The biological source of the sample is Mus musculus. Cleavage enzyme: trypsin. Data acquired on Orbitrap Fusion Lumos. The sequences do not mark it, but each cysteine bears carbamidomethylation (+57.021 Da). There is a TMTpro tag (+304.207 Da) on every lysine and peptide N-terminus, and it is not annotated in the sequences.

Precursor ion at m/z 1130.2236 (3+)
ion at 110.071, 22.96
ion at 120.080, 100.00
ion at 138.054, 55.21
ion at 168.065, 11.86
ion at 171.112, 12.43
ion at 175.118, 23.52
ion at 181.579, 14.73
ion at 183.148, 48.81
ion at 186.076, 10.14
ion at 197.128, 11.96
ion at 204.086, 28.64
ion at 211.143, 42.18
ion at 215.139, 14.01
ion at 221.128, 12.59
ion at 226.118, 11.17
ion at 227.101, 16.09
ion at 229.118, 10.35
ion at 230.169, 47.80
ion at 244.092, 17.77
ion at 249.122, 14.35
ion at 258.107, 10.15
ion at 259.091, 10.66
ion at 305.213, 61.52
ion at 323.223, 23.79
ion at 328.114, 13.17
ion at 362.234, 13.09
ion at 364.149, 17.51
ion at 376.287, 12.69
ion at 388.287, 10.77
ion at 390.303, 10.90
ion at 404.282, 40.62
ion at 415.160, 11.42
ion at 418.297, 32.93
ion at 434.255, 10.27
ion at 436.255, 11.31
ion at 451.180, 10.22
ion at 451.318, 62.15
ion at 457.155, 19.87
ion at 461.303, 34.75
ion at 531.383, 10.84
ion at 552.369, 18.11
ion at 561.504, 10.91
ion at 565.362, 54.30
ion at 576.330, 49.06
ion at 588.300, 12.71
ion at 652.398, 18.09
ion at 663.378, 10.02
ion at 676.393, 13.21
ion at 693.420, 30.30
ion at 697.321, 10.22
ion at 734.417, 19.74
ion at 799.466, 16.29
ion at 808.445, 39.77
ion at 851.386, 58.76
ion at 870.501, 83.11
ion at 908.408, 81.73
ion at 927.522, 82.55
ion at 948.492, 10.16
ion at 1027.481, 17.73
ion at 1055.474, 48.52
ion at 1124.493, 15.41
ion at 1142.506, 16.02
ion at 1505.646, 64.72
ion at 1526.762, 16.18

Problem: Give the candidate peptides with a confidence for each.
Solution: GVDCDGFSTFDVPIFTEEFLDQNK (confidence 0.99)

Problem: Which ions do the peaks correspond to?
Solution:
451.318	y1
565.362	y2
693.420	y3
808.445	y4
362.234	b1
461.303	b2
576.330	b3
851.386	b5
908.408	b6
1055.474	b7
1142.506	b8
1505.646	b11
676.393	y3-NH3
1124.493	b8-H2O
1027.481	a7
364.149	int TFD
451.180	int STFD
588.300	int PIFTE
120.080	F immonium
305.213	cleaved tag

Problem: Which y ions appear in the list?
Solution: y1, y2, y3 and y4.

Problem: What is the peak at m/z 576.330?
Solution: At m/z 576.330 the ion is b3, which denotes the first 3 residues (GVD), charge 1+.